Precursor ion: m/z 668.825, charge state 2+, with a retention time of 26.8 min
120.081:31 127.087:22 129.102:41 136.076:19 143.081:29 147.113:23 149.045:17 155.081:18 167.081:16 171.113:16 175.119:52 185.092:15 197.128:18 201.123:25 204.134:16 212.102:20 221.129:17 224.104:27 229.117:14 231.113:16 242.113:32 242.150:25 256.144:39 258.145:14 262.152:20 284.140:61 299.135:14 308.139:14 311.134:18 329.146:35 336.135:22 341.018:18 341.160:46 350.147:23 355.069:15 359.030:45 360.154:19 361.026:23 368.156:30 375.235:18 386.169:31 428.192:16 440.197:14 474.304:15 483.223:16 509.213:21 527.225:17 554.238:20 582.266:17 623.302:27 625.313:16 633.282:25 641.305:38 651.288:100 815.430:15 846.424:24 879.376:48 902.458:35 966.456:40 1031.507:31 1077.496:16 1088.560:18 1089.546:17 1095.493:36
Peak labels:
175.119	y1 +R
262.152	y2 +S
375.235	y3 +L
474.304	y4 +V
966.456	y8
1095.493	y9 +E
143.081	b2 +AA
242.150	b3 +V
815.430	y7-64
902.458	y8-64
1077.496	y9-18
Best candidate: AAVESEM(+15.99)EVLSR
Match probability: 99%
Alternatives: none
Elemental formula: C54H93N15O22S
Theoretical neutral mass: 1335.6340 Da
Intensity explained: 18%
Cleavages seen: 7 of 11
Measured neutral mass: 1335.635 Da

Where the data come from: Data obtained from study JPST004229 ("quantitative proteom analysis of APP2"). The biological source of the sample is Arabidopsis thaliana. Protease for the digest: trypsin. The spectra come from Orbitrap Exploris 480, and fragmentation was by HCD.